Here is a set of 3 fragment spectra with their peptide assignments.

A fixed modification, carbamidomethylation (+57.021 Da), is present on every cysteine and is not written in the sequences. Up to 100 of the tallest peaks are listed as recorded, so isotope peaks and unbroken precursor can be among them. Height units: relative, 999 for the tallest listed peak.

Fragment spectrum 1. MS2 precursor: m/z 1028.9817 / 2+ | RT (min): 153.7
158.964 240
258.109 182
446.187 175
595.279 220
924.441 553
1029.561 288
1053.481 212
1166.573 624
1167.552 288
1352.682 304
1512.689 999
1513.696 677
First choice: TSEQVCSVLESLEQEYR
Probability: 90%
Explained peaks: 595.279 -> y4, 924.441 -> y7, 1053.481 -> y8, 1166.573 -> y9, 1352.682 -> y11, 1512.689 -> y12, 446.187 -> b4, 258.109 -> int(EQ), 1513.696 -> y12 M+1

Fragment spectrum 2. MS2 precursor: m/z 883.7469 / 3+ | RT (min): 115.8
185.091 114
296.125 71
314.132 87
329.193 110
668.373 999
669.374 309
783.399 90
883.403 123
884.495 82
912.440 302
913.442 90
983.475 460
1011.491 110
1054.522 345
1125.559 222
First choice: SPEAPGRLEEEAEEAAAEDPEIGPR
Probability: 90%
Explained peaks: 329.193 -> y3, 668.373 -> y6, 783.399 -> y7, 912.440 -> y8, 983.475 -> y9, 1054.522 -> y10, 1125.559 -> y11, 185.091 -> b2, 314.132 -> b3, 296.125 -> b3-H2O, 669.374 -> y6 M+1, 913.442 -> y8 M+1

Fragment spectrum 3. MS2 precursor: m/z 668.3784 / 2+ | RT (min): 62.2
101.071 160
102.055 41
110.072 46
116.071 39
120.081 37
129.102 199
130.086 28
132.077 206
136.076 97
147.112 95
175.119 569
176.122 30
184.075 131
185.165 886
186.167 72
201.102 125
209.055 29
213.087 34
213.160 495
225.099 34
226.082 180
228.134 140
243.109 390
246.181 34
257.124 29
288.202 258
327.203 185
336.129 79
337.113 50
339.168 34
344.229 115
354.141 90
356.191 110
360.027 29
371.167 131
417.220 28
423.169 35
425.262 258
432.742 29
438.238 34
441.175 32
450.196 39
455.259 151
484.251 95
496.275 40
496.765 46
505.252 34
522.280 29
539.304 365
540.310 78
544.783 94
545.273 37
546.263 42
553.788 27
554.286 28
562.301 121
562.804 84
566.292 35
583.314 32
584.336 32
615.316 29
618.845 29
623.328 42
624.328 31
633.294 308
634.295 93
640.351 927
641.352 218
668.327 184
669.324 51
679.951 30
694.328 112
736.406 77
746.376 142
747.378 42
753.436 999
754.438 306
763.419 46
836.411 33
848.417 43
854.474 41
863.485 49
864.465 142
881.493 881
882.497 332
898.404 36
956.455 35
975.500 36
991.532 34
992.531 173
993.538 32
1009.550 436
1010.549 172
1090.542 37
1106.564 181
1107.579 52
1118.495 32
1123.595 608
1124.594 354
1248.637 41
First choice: VLNQQLTNHIR
Probability: 99%
Explained peaks: 175.119 -> y1, 288.202 -> y2, 425.262 -> y3, 539.304 -> y4, 640.351 -> y5, 753.436 -> y6, 881.493 -> y7, 1009.550 -> y8, 1123.595 -> y9, 562.301 -> y9++, 618.845 -> y10++, 213.160 -> b2, 327.203 -> b3, 455.259 -> b4, 583.314 -> b5, 522.280 -> y4-NH3, 623.328 -> y5-NH3, 736.406 -> y6-NH3, 863.485 -> y7-H2O, 864.465 -> y7-NH3, 992.531 -> y8-NH3, 496.275 -> y8-H2O++, 496.765 -> y8-NH3++, 1106.564 -> y9-NH3, 553.788 -> y9-NH3++, 438.238 -> b4-NH3, 566.292 -> b5-NH3, 185.165 -> a2, 228.134 -> int(LN), 243.109 -> int(NQ), 257.124 -> int(QQ), 356.191 -> int(LNQ), 371.167 -> int(NQQ), 484.251 -> int(LNQQ), 101.071 -> imm Q, 110.072 -> imm H, 176.122 -> y1 M+1, 186.167 -> a2 M+1, 540.310 -> y4 M+1, 554.286 -> y9-NH3++ M+1, 562.804 -> y9++ M+1, 624.328 -> y5-NH3 M+1, 641.352 -> y5 M+1, 754.438 -> y6 M+1, 882.497 -> y7 M+1, 993.538 -> y8-NH3 M+1, 1010.549 -> y8 M+1, 1124.594 -> y9 M+1

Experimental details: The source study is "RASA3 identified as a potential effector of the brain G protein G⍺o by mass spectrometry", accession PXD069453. Sample species: Mus musculus. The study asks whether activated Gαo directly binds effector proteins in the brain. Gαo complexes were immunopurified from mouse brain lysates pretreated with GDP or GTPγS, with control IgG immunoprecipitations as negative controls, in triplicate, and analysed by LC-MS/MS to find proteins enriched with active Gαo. Sample details: material: whole brain lysate immunoprecipitate; treatment: control IgG IP; extract: gel plug in-gel tryptic digest. The proteins were cleaved with trypsin. Spectra from Q Exactive Plus.